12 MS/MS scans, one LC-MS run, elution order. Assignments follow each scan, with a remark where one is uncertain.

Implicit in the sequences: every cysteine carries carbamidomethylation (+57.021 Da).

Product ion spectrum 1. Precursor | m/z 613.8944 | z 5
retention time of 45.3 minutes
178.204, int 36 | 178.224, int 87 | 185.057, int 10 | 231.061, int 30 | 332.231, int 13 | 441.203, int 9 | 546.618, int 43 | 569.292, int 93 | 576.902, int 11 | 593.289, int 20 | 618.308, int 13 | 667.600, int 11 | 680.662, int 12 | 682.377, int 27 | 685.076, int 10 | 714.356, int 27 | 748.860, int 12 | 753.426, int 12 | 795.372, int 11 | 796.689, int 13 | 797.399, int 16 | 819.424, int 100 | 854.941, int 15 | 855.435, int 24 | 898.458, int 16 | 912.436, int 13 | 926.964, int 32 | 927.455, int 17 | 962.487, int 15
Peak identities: 332.231 y3 +KGK, 593.289 y11(2+), 714.356 y12(2+) +K[GG], 819.424 y14(2+) +PL, 546.618 y14(3+), 854.941 y15(2+) +A, 898.458 y16(2+) +S, 926.964 y17(2+) +G, 618.308 y17(3+), 962.487 y18(2+) +A, 795.372 y22(3+), 569.292 b5, 682.377 b6 +L, 797.399 b7 +D, 912.436 b8 +D, 231.061 int. DD
Peptide: KPEDVLDDDDAGSAPLK[GG]SSGQHQNDKGK
Match probability: 85%
Mods: a diglycine remnant of ubiquitin on K17
Chemical formula: C125H201N39O51
Precursor error: +0.7 ppm
Backbone bonds with an ion: 12 of 27
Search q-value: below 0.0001
Source protein: Basigin (BSG, P35613)

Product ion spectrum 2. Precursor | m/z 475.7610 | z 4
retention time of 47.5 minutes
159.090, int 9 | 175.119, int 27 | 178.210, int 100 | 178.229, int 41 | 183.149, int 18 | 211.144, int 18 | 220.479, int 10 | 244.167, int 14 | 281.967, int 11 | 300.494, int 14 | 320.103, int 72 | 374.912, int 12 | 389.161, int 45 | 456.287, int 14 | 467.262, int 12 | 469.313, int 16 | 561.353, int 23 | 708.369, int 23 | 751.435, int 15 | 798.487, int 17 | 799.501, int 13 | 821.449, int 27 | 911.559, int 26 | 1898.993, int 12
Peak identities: 244.167 y2 +PK, 469.313 y4 +PK, 798.487 y6 +SK[GG], 911.559 y7 +I, 456.287 y7(2+), 561.353 y9(2+) +PI
Peptide: ELTSTCSPIISK[GG]PKPK
Match probability: 85%
Mods: a diglycine remnant of ubiquitin on K12
Chemical formula: C82H142N22O27S
Precursor error: +0.7 ppm
Backbone bonds with an ion: 5 of 15
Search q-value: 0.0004
Source protein: Heat shock 70 kDa protein 4 (HSPA4, P34932)

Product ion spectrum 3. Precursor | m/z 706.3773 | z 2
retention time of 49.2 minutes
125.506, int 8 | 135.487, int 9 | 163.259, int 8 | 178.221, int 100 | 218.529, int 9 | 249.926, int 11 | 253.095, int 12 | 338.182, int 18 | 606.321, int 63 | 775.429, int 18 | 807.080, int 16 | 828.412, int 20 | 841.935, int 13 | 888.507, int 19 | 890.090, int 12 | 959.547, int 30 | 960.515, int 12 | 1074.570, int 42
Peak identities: 775.429 y5, 888.507 y6 +L, 959.547 y7 +A, 1074.570 y8 +D, 606.321 y9(2+) +H, 338.182 b3 +SLH, 253.095 int. HD
Peptide: SLHDALCVVK[GG]R
Match probability: 99%
Mods: a diglycine remnant of ubiquitin on K10
Chemical formula: C59H102N20O18S
Precursor error: -0.1 ppm
Backbone bonds with an ion: 5 of 10
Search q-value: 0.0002
Source protein: T-complex protein 1 subunit alpha (TCP1, P17987)

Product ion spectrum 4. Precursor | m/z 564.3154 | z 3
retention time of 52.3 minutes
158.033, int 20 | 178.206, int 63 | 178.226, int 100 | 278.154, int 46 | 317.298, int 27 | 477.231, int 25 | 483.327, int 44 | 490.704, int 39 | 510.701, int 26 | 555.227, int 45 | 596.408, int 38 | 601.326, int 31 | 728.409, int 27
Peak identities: 278.154 y2 +MK, 483.327 b5, 596.408 b6 +I
Peptide: KAAVLIFANK[GG]QDMK
Match probability: 55%

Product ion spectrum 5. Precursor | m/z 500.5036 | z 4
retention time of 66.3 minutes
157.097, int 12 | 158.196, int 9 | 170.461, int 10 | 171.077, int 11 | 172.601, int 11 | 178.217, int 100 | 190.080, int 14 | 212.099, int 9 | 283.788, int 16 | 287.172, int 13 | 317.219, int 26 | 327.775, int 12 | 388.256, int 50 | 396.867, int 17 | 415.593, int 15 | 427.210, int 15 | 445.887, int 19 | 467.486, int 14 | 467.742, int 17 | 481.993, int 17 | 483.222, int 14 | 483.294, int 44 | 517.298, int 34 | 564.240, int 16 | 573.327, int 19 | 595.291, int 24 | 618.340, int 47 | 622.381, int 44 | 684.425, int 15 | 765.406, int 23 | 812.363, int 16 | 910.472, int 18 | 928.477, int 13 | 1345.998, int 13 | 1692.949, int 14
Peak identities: 317.219 y3 +GLK, 388.256 y4 +A, 517.298 y5 +E, 618.340 y6 +T, 765.406 y7 +F, 928.477 y8 +Y, 910.472 y8-H2O, 564.240 b5-NH3, 812.363 b7-NH3, 287.172 a3
Peptide: QSVEHFTK[GG]YFTEAGLK
Match probability: 90%
Mods: a diglycine remnant of ubiquitin on K8
Chemical formula: C91H135N23O28
Precursor error: +0.3 ppm
Backbone bonds with an ion: 6 of 15
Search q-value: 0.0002
Source protein: eIF5-mimic protein 2 (BZW1, Q7L1Q6)

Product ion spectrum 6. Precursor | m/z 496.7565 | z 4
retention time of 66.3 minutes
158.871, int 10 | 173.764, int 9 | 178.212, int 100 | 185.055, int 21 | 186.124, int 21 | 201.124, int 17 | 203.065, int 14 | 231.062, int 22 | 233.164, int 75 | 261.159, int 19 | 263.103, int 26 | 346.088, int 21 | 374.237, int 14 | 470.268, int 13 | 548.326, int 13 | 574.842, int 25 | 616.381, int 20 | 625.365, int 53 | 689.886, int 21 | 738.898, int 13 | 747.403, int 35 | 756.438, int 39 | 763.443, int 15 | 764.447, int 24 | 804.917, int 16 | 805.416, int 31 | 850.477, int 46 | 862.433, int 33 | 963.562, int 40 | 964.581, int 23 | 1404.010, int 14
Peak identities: 374.237 y3 +NLK, 616.381 y4 +K[GG], 763.443 y5 +F, 850.477 y6 +S, 963.562 y7 +I, 574.842 y9(2+) +GK, 625.365 y10(2+) +T, 689.886 y11(2+) +E, 747.403 y12(2+) +D, 804.917 y13(2+) +D, 862.433 y14(2+) +D, 261.159 b2 +LF, 738.898 y12-NH3(2+), 233.164 a2, 186.124 int. GK, 201.124 int. IS, 203.065 int. DD-CO, 231.062 int. DD, 263.103 int. FD, 346.088 int. DDD
Peptide: LFDDDETGKISFK[GG]NLK
Match probability: 99%
Mods: a diglycine remnant of ubiquitin on K13
Chemical formula: C88H138N22O30
Precursor error: +1.0 ppm
Backbone bonds with an ion: 11 of 15
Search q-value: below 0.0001

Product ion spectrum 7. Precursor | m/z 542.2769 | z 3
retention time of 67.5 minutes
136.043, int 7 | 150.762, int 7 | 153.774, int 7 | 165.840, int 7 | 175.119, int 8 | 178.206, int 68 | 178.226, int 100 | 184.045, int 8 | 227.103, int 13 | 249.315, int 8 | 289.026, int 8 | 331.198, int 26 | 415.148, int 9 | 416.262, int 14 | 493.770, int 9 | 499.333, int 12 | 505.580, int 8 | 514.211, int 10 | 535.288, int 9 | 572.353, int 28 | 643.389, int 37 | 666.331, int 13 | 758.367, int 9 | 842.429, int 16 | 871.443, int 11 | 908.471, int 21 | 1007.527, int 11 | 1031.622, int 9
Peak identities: 331.198 y3 +PSK, 535.288 y5 +GF, 666.331 y6 +M, 908.471 y7 +K[GG], 1007.527 y8 +V
Peptide: ASMTNLVK[GG]MGFPSK
Match probability: 90%
Mods: a diglycine remnant of ubiquitin on K8
Chemical formula: C70H117N19O21S2
Precursor error: -1.5 ppm
Backbone bonds with an ion: 5 of 13
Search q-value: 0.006
Source protein: Exportin-5 (XPO5, Q9HAV4)

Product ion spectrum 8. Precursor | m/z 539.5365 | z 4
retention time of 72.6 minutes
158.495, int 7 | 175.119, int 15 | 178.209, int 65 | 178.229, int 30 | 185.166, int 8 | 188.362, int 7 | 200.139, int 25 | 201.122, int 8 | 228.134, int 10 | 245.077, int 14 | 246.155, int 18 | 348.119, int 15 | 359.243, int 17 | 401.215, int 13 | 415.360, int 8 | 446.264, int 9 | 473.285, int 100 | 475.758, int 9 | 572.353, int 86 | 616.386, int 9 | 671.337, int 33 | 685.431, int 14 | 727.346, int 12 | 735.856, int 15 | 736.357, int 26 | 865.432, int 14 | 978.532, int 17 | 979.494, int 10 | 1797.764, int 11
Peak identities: 175.119 y1 +R, 246.155 y2 +A, 359.243 y3 +I, 473.285 y4 +N, 572.353 y5 +V, 685.431 y6 +I, 228.134 b2 +NI, 865.432 b7, 671.337 b11(2+), 735.856 b12(2+) +E, 727.346 b12-NH3(2+), 200.139 a2, 245.077 int. DE
Peptide: NIK[GG]HSGNITFDEIVNIAR
Match probability: 99%
Mods: a diglycine remnant of ubiquitin on K3
Chemical formula: C93H151N29O30
Precursor error: -0.6 ppm
Backbone bonds with an ion: 9 of 17
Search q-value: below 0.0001
Source protein: Large ribosomal subunit protein uL11 (RPL12, P30050)

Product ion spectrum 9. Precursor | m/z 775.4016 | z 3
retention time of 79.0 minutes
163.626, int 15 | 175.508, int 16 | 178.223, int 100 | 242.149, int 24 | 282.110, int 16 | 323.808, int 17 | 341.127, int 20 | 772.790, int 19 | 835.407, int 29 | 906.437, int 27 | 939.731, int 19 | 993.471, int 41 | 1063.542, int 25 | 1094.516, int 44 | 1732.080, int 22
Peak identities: 835.407 y7, 906.437 y8 +A, 993.471 y9 +S, 1094.516 y10 +T, 242.149 b2 +LQ
Peptide: LQLVK[GG]EEYITSALESTEEK
Match probability: 90%
Mods: a diglycine remnant of ubiquitin on K5
Chemical formula: C101H166N24O38
Precursor error: +1.5 ppm
Backbone bonds with an ion: 5 of 18
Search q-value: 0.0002
Source protein: Kinesin-like protein KIF11 (KIF11, P52732)

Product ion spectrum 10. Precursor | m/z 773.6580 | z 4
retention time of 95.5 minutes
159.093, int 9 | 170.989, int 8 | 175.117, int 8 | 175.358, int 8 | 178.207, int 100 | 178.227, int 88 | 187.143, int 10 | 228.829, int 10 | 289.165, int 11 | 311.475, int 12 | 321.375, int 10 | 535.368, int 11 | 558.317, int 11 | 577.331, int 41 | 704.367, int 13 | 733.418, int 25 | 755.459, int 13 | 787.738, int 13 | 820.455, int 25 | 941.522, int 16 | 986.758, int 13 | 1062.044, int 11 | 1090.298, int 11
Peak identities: 175.117 y1 +R, 577.331 y5, 289.165 y5(2+), 733.418 y7 +GV, 820.455 y8 +S, 941.522 b16(2+), 558.317 b9-H2O(2+), 1062.044 b19-H2O(2+), 187.143 a2
Peptide: TLK[GG]LTTPTYGDLNHLVSATMSGVTTSLR
Match probability: 60%

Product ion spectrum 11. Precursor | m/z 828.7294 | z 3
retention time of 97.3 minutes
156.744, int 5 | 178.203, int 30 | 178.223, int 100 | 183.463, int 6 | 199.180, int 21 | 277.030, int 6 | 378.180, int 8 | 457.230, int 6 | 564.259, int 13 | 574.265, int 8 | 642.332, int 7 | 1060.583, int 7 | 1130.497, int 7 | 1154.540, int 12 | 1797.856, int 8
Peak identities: 378.180 y3 +ACK, 564.259 y4 +W, 1154.540 y10, 1797.856 y15, 457.230 b4, 199.180 a2
Peptide: LIDDMVAQAMK[GG]SEGGFIWACK
Match probability: 90%
Mods: a diglycine remnant of ubiquitin on K11
Chemical formula: C108H170N28O33S3
Precursor error: +0.7 ppm
Backbone bonds with an ion: 5 of 20
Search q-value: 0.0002
Source protein: Isocitrate dehydrogenase [NADP] cytoplasmic (IDH1, O75874)

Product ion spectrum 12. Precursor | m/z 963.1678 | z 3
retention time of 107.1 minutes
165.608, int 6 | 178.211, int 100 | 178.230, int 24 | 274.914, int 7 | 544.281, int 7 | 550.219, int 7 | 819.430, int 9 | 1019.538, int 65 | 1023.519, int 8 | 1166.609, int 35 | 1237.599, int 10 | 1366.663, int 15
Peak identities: 1019.538 y9, 1166.609 y10 +F, 1237.599 b11, 1366.663 b12 +E, 165.608 y3-NH3(2+), 544.281 b5-H2O
Peptide: DVPLHALYDNVEK[GG]LFPGFEIETVK
Match probability: 60%

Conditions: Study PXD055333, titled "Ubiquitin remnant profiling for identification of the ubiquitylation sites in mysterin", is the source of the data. Derived from Homo sapiens. The study maps ubiquitylation sites in the ubiquitin ligase mysterin by ubiquitin remnant (K-ε-GG) profiling. HEK293T cells transiently expressed FLAG-tagged wild-type mysterin or its RING finger, RZ finger, ATPase, or combined mutants, or an empty mock control, each in duplicate. Sample details: strain: HEK293T; material: cells; genotype: mysterin ATPase mutant (K2426A/K2775A) overexpression; extract: K-ε-GG ubiquitin remnant peptide enrichment. Digestion enzyme: trypsin. The instrument in this experiment was Orbitrap Fusion Lumos; ions were fragmented by HCD.